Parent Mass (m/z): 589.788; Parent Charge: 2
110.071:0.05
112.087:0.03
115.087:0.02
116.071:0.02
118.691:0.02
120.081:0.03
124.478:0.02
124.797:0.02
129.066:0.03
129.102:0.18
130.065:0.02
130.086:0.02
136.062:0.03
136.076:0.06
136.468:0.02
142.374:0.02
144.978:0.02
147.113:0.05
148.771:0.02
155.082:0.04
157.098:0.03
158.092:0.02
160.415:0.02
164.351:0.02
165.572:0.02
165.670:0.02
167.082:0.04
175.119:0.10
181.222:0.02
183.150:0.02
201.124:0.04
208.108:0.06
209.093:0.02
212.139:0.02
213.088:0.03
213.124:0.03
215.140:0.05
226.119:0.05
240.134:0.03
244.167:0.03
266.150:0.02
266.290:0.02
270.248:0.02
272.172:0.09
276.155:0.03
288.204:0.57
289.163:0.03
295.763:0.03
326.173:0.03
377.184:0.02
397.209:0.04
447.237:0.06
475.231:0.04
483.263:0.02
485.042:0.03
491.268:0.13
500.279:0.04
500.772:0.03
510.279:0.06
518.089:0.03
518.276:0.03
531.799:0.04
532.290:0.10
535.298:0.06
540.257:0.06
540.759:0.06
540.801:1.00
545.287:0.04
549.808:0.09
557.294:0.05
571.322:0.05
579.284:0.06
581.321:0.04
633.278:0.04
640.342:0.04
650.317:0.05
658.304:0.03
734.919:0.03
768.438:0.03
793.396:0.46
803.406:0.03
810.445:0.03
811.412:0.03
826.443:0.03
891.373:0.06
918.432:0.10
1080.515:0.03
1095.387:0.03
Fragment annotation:
ion	m/z
y(1)	175.12
y(2)	288.20
y(4)	500.28
y(5)	571.32
b(8)	891.37
y(1)-NH3	158.09
y(6)-H3PO4	640.34
y(8)-H3PO4	810.45
b(5)-H3PO4	510.28
b(6)-H3PO4	581.32
b(8)-H3PO4	793.40
parent-H3PO4(2+)	540.80
int PD	213.09
int PDL	326.17
int APDL	397.21
immonium R-NH3	112.09
Sequence: NRGLS[Phospho]APDLR
Estimated probability: 99%
PTMs: phosphorylation on S5
Calculated mass: 1177.5605 Da
Intensity explained: 48%
Measured neutral mass: 1177.561 Da
Residues the ladder does not order: N1-S5, P7-D8

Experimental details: Species listed for the study: Saccharomyces cerevisiae and Homo sapiens. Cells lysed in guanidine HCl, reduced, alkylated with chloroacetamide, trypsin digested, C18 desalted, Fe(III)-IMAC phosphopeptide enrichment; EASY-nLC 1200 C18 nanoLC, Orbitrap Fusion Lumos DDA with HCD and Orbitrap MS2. Experimental condition: extract: phosphopeptides (Fe(III)-IMAC enrichment). Instrument for these spectra: Orbitrap Fusion Lumos.